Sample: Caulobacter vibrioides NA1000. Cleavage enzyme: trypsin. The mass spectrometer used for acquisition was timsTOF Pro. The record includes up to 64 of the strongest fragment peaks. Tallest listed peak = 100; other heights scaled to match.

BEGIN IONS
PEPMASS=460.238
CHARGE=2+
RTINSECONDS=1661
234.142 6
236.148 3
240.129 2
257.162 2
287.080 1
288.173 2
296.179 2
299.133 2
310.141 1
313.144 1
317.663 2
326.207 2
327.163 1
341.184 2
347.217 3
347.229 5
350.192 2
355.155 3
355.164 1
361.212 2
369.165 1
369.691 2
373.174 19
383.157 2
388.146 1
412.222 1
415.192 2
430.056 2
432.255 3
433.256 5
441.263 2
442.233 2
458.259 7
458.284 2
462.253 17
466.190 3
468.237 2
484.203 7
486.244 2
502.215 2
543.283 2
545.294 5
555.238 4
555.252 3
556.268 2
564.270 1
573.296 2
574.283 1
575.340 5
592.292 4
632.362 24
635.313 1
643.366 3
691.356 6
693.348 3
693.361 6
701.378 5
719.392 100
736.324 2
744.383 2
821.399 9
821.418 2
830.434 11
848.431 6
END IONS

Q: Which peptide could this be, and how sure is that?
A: AESGLDLSK
Match confidence: 0.99

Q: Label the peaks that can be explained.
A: 234.14 = y2 | 347.23 = y3 | 462.25 = y4 | 575.34 = y5 | 288.17 = y5^2 | 632.36 = y6 | 719.39 = y7 | 848.43 = y8 | 701.38 = y7-H2O | 830.43 = y8-H2O | 555.24 = b6-H2O | 373.17 = internal SGLD

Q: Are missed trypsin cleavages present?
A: No missed cleavages.